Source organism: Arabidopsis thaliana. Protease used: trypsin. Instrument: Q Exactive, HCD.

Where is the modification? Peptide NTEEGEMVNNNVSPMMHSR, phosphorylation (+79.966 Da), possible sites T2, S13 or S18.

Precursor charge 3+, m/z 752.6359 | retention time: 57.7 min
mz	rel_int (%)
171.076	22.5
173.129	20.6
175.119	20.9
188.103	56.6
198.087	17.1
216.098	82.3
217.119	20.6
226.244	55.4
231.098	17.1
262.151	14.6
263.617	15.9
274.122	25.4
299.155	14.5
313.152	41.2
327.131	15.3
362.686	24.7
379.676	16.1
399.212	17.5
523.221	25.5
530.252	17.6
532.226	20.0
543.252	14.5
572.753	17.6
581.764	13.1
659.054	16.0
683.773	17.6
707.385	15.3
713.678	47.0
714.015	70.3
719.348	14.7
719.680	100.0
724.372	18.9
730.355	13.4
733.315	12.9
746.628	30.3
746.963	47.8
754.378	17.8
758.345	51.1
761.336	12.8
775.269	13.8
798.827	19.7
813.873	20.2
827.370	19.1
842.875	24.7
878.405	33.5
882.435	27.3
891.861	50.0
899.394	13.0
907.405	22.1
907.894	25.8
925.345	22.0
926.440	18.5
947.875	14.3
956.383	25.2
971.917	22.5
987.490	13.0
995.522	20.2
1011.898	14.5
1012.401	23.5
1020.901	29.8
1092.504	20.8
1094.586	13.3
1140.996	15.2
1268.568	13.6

For y3 at 399.212, y4 at 530.252 and y6 at 758.345, S13 gives a match and placement on S18 gives none. The modification must be on S13, not on T2, to fit b2 at 216.098, y15²⁺ at 891.861 and y17²⁺ at 1020.901. NTEEGEMVNNNVS[Phospho]PMMHSR, with S13 as the site.

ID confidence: 0.99
Peak identities: 175.119 -> y1 | 188.103 -> a2 | 198.087 -> b2-H2O | 216.098 -> b2 | 231.098 -> int(TE) | 262.151 -> y2 | 327.131 -> b3-H2O | 379.676 -> y6²⁺ | 399.212 -> y3 | 530.252 -> y4 | 683.773 -> y11²⁺ | 733.315 -> y12²⁺ | 746.628 -> precursor-H2O³⁺ | 746.963 -> precursor-NH3³⁺ | 758.345 -> y6 | 798.827 -> y13²⁺ | 827.370 -> y7-H3PO4 | 842.875 -> y15-H3PO4²⁺ | 891.861 -> y15²⁺ | 925.345 -> y7 | 926.440 -> y8-H3PO4 | 947.875 -> y16-NH3²⁺ | 956.383 -> y16²⁺ | 971.917 -> y17-H3PO4²⁺ | 1011.898 -> y17-H2O²⁺ | 1012.401 -> y17-H2O²⁺+i | 1020.901 -> y17²⁺ | 1268.568 -> y11-H3PO4